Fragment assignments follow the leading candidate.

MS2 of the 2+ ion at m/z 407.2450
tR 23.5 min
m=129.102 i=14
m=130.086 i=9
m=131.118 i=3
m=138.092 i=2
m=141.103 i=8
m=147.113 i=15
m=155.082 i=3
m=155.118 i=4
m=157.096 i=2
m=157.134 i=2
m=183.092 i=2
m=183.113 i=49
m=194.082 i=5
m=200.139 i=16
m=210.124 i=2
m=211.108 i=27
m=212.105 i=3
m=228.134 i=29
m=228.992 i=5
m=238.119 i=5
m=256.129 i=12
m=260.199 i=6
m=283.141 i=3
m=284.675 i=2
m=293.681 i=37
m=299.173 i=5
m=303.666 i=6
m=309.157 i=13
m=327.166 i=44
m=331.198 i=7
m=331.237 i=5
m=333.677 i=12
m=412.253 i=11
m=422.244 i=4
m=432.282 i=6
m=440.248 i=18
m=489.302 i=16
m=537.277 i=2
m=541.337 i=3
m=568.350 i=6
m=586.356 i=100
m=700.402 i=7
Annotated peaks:
mz,ion
147.113,y1
260.199,y2
331.237,y3
432.282,y4
489.302,y5
586.356,y6
293.681,y6^2+
700.402,y7
228.134,b2
129.102,y1-H2O
130.086,y1-NH3
568.350,y6-H2O
284.675,y6-H2O^2+
210.124,b2-H2O
211.108,b2-NH3
200.139,a2
155.082,int PG
212.105,int NP
238.119,int PGT-H2O
256.129,int PGT
327.166,int PGTA
440.248,int PGTAI
First choice: LNPGTAIK 99%
Modifications: none
Molecular formula: C36H64N10O11
Mass error: -0.2 ppm
Share of listed intensity explained: 72%
Order taken from the database: none

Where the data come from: The sample: organism: Metallosphaera javensis; material: whole cells; treatment: none (host monoculture). Proteins were subjected to digestion with trypsin. Recorded with HCD fragmentation (instrument: Orbitrap Exploris 480).